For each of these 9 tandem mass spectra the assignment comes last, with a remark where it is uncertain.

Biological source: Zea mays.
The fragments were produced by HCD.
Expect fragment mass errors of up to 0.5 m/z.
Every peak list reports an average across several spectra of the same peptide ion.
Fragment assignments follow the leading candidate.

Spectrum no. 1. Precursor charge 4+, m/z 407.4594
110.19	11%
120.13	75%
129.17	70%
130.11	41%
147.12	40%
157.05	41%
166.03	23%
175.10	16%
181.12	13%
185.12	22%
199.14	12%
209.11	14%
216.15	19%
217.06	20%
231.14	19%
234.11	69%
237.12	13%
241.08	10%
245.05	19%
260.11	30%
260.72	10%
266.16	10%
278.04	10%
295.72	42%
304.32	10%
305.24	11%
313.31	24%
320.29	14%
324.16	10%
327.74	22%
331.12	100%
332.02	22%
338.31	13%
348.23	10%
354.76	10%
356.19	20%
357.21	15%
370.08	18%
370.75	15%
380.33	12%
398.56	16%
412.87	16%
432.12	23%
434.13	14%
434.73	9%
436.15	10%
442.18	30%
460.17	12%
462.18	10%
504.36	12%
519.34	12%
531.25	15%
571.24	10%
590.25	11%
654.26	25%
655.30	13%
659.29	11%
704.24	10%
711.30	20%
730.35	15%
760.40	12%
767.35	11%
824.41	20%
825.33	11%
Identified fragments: [(147.12, "y(1) +K"), (234.11, "y(2) +S"), (331.12, "y(3) +P"), (460.17, "y(4) +E"), (704.24, "y(6) +DE"), (266.16, "b(2) +KH"), (436.15, "b(4) +AV"), (654.26, "b(6) +M(+15.99)A"), (327.74, "b(6)^2+"), (767.35, "b(7) +I"), (824.41, "b(8) +G"), (412.87, "b(8)^2+"), (462.18, "b(9)^2+ +V"), (129.17, "y(1)-H2O"), (216.15, "y(2)-H2O"), (217.06, "y(2)-NH3"), (442.18, "y(4)-H2O"), (571.24, "y(5)-H2O"), (110.19, "imm H"), (655.30, "b(6) isotope"), (825.33, "b(8) isotope")]
Match: KHAVM(+15.99)AIGVDEEPSK [secure, 99%]
PTMs: oxidation on M5

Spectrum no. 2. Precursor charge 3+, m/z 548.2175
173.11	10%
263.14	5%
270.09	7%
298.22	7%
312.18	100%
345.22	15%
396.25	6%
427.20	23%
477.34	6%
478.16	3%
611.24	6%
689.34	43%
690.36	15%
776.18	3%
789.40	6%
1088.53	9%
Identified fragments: [(312.18, "y(2) +HR"), (427.20, "y(3) +D"), (689.34, "y(5) +DF"), (345.22, "y(5)^2+"), (1088.53, "y(9)-NH3"), (690.36, "y(5) isotope")]
Match: GAT(+79.97)DLDSDVDFDHR [uncertain, 40%]; GATDLDS(+79.97)DVDFDHR [outside chance, 20%]
Too few site-determining ions to place the modification firmly.

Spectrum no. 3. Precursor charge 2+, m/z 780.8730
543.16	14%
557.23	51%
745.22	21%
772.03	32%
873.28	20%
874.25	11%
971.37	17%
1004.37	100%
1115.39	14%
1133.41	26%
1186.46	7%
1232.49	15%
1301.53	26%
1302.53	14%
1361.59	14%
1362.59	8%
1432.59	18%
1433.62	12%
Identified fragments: [(1004.37, "y(9)"), (1133.41, "y(10) +E"), (1232.49, "y(11) +V"), (1361.59, "y(12) +E"), (1432.59, "y(13) +A"), (557.23, "b(5)"), (971.37, "b(9)"), (1186.46, "b(11) +QS"), (1301.53, "b(12) +D"), (1115.39, "y(10)-H2O"), (772.03, "p-H2O^2+"), (1302.53, "b(12) isotope"), (1362.59, "y(12) isotope"), (1433.62, "y(13) isotope")]
Match: KAEVEPSDDQSDKL [secure, 99%]
PTMs: none

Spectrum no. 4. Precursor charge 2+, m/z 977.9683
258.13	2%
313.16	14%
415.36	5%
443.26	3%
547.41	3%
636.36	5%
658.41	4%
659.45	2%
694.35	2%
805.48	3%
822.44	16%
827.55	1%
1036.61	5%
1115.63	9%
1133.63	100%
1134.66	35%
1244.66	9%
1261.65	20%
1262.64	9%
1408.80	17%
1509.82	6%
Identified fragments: [(636.36, "y(5)"), (1036.61, "y(9)"), (1133.63, "y(10) +P"), (1261.65, "y(11) +Q"), (1408.80, "y(12) +F"), (1509.82, "y(13) +T"), (547.41, "b(5)"), (694.35, "b(6) +F"), (1244.66, "y(11)-NH3"), (822.44, "y(7) or b(7)"), (1115.63, "b(10)-H2O or y(10)-H2O"), (1134.66, "y(10) isotope"), (1262.64, "y(11) isotope")]
Match: FSPNTFQPTIVSGSW(+15.99)DR [probable, 90%]
PTMs: oxidation on W15

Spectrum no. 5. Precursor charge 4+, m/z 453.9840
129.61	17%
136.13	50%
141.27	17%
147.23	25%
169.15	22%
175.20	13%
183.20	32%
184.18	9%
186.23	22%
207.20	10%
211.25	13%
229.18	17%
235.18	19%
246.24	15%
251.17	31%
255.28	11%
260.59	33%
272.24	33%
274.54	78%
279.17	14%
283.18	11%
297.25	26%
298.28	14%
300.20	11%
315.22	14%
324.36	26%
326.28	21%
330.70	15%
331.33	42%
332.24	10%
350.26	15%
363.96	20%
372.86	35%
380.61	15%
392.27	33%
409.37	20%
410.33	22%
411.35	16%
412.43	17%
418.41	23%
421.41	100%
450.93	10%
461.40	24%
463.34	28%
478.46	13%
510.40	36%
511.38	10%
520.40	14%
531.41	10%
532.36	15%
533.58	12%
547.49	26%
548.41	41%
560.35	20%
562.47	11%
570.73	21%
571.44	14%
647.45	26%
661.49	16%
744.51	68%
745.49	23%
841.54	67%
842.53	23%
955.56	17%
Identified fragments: [(175.20, "y(1) +R"), (272.24, "y(2) +P"), (409.37, "y(3) +H"), (510.40, "y(4) +T"), (647.45, "y(5) +H"), (324.36, "y(5)^2+"), (744.51, "y(6) +P"), (372.86, "y(6)^2+"), (841.54, "y(7) +P"), (955.56, "y(8) +N"), (478.46, "y(8)^2+"), (229.18, "b(2) +ID"), (392.27, "b(3) +Y"), (463.34, "b(4) +A"), (560.35, "b(5) +P"), (255.28, "y(2)-NH3"), (211.25, "b(2)-H2O"), (532.36, "a(5)"), (136.13, "imm Y"), (511.38, "y(4) isotope"), (745.49, "y(6) isotope"), (842.53, "y(7) isotope")]
Match: IDYAPLGQNPPHTHPR [secure, 99%]
PTMs: none

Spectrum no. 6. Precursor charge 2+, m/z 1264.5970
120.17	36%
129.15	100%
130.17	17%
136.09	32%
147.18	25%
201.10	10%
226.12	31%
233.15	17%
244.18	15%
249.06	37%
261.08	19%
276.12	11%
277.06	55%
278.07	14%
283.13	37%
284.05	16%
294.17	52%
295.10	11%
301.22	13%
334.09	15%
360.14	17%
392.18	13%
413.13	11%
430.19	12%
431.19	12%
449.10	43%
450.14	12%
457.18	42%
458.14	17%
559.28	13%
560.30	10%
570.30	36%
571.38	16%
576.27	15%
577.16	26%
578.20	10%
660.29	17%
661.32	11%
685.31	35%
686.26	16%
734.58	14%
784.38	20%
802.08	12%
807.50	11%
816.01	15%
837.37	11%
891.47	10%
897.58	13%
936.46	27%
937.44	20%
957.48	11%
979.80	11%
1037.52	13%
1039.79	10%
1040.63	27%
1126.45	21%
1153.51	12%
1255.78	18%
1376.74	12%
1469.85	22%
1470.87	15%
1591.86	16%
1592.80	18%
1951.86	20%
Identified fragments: [(147.18, "y(1) +K"), (294.17, "y(2) +F"), (457.18, "y(3) +Y"), (570.30, "y(4) +L"), (685.31, "y(5) +D"), (784.38, "y(6) +V"), (897.58, "y(7) +I"), (1376.74, "y(11)"), (1592.80, "y(13) +TD"), (1951.86, "y(16) +PYV"), (1040.63, "y(17)^2+ +K"), (1126.45, "y(19)^2+ +GD"), (277.06, "b(2) +FE"), (334.09, "b(3) +G"), (449.10, "b(4) +D"), (577.16, "b(5) +K"), (837.37, "b(7) +PY"), (936.46, "b(8) +V"), (1037.52, "b(9) +T"), (129.15, "y(1)-H2O"), (276.12, "y(2)-H2O"), (431.19, "b(4)-H2O"), (559.28, "b(5)-H2O"), (249.06, "a(2)"), (1255.78, "p-H2O^2+"), (136.09, "imm Y"), (450.14, "b(4) isotope"), (458.14, "y(3) isotope"), (571.38, "y(4) isotope"), (578.20, "b(5) isotope"), (686.26, "y(5) isotope"), (937.44, "b(8) isotope")]
Match: FEGDKPYVTDN(+0.98)SNYIVDLYFK [uncertain, 55%]; FEGDKPYVTDNSN(+0.98)YIVDLYFK [uncertain, 40%]
Too few site-determining ions to place the modification firmly.

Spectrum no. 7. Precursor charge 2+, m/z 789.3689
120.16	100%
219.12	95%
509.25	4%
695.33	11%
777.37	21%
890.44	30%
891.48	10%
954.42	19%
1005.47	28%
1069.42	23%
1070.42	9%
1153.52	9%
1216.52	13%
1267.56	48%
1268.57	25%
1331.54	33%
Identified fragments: [(954.42, "y(7)"), (1069.42, "y(8) +D"), (1216.52, "y(9) +F"), (1331.54, "y(10) +D"), (509.25, "b(4)"), (219.12, "a(2)"), (1070.42, "y(8) isotope")]
Match: FVDFDLM(+15.99)YEQVR [probable, 90%]
PTMs: oxidation on M7

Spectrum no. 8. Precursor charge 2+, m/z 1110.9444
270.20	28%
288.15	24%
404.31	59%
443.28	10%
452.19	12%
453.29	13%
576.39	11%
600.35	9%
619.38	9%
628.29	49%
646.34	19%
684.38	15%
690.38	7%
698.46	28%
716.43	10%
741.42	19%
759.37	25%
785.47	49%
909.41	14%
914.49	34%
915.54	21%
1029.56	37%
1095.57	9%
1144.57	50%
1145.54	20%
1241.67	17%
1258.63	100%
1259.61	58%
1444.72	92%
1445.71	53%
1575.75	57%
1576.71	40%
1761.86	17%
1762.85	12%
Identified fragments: [(404.31, "y(3) +AWK"), (698.46, "y(5) +FF"), (785.47, "y(6) +S"), (914.49, "y(7) +E"), (1029.56, "y(8) +D"), (1144.57, "y(9) +D"), (1258.63, "y(10) +N"), (1444.72, "y(11) +W"), (1575.75, "y(12) +M"), (1761.86, "y(14) +GE"), (288.15, "b(3) +GTE"), (646.34, "b(7)"), (1241.67, "y(10)-NH3"), (270.20, "b(3)-H2O"), (628.29, "b(7)-H2O"), (759.37, "b(8)-H2O"), (915.54, "y(7) isotope"), (1145.54, "y(9) isotope"), (1259.61, "y(10) isotope"), (1445.71, "y(11) isotope"), (1576.71, "y(12) isotope"), (1762.85, "y(14) isotope")]
Match: GTEGDGEMWNDDESFFAWK [secure, 99%]
PTMs: none

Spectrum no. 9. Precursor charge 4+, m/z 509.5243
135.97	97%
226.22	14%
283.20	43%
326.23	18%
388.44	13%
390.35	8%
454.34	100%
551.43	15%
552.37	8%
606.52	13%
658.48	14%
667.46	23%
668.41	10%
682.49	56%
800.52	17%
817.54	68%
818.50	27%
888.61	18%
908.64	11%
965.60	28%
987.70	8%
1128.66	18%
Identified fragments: [(388.44, "y(3) +LKK"), (817.54, "y(7)"), (226.22, "b(2) +KP"), (454.34, "b(4) +PM"), (551.43, "b(5) +P"), (682.49, "b(6) +M"), (908.64, "b(8) +LI"), (800.52, "y(7)-NH3"), (135.97, "imm Y"), (818.50, "y(7) isotope")]
Match: KPPMPMLIYFNAEDLKK [probable, 90%]
PTMs: none